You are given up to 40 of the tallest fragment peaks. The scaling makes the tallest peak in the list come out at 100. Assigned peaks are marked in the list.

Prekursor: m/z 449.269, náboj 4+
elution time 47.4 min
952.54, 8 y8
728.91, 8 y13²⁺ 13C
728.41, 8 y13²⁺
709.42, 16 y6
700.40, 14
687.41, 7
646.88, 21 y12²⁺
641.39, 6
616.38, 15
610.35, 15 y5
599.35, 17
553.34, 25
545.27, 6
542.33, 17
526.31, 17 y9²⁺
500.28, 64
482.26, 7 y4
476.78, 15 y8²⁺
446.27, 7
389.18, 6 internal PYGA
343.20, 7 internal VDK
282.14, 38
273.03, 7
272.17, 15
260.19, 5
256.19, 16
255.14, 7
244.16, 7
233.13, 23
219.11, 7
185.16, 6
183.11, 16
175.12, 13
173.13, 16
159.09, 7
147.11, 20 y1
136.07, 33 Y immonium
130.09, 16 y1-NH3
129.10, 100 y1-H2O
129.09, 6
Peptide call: LKPYGALVDKVKSFTK [confident]
Modifications: none; Elemental formula: C85H140N20O22; Share of listed intensity explained: 45%; Bonds covered: 8 of 15; Organism: Homo sapiens

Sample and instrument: Species of origin: Homo sapiens. Recorded for this sample: material: urine; method: MStern blot, Q Exactive, 75 min gradient, DDA. Digest: trypsin. The fragmentation method was HCD.